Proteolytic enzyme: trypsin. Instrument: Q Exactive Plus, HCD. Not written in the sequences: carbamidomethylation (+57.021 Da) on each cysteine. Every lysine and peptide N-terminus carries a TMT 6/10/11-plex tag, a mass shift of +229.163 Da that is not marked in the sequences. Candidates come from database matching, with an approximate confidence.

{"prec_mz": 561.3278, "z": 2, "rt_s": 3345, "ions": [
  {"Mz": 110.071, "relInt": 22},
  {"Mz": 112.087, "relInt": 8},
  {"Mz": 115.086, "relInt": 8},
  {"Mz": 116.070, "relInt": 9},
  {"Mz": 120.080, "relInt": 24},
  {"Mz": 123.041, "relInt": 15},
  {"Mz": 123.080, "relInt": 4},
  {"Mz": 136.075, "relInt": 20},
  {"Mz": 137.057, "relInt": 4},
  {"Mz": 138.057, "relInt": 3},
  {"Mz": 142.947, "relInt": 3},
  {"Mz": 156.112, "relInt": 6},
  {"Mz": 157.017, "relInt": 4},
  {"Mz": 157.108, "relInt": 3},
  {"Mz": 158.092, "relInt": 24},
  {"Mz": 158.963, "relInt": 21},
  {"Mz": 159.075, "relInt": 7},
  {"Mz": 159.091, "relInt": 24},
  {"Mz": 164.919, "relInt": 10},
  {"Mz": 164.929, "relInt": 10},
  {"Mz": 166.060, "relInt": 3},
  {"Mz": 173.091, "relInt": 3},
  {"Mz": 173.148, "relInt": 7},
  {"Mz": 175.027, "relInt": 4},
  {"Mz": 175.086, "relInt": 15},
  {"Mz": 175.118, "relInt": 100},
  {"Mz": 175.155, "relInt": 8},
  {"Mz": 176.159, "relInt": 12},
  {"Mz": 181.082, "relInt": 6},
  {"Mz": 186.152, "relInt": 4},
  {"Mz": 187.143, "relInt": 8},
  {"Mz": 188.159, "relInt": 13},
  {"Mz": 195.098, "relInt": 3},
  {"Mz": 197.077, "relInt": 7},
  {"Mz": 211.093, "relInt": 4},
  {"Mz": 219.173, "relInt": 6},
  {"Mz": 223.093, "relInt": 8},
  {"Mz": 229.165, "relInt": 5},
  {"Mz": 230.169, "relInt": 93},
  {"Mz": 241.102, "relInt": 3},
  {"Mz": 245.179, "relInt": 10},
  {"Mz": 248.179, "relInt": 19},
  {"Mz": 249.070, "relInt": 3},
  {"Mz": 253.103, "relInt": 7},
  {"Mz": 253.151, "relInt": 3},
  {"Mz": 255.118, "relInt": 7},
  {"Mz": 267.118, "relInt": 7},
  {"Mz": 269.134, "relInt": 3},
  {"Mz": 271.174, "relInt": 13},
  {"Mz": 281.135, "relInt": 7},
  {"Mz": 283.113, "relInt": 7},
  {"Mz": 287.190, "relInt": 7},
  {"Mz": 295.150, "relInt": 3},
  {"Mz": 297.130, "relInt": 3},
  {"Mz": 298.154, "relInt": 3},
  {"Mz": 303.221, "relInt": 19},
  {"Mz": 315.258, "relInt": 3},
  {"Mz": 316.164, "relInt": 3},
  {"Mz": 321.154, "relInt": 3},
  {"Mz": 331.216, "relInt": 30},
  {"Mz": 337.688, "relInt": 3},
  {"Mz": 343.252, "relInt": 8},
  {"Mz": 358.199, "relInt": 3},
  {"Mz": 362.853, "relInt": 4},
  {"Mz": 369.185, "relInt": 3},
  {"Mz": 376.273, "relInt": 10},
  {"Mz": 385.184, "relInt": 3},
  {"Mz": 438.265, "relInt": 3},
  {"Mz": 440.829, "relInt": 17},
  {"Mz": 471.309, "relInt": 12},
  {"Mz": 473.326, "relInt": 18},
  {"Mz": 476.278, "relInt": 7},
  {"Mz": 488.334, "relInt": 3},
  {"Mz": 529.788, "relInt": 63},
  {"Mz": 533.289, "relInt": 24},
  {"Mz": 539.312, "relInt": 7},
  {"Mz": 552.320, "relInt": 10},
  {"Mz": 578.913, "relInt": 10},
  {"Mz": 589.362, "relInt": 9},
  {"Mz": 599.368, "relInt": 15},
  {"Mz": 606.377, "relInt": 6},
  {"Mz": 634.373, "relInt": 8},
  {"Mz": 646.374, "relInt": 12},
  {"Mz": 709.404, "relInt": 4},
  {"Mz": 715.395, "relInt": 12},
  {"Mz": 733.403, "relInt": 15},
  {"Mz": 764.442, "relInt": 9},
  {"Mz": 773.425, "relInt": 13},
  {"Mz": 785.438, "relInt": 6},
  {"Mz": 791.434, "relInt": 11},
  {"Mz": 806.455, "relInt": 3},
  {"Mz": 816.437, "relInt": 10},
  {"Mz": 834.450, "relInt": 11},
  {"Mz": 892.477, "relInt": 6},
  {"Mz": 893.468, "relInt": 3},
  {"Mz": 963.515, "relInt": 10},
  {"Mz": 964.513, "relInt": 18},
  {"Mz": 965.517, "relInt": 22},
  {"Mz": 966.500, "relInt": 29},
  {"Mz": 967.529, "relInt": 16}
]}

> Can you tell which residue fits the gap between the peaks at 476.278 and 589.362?
Observed 113.084, residue mass 113.084, matched to leucine or isoleucine (L/I).

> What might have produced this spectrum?
TW(+15.99)LSTIR, 90%

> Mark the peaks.
175.118 [y1], 476.278 [y4], 589.362 [y5], 791.434 [y6], 331.216 [b1], 533.289 [b2], 646.374 [b3], 733.403 [b4], 834.450 [b5], 157.108 [y1-H2O], 158.092 [y1-NH3], 271.174 [y2-NH3], 773.425 [y6-H2O], 715.395 [b4-H2O], 816.437 [b5-H2O], 303.221 [a1], 806.455 [a5], 552.320 [p-H2O²⁺], 112.087 [immonium R-NH3], 159.091 [immonium W], 230.169 [cleaved tag]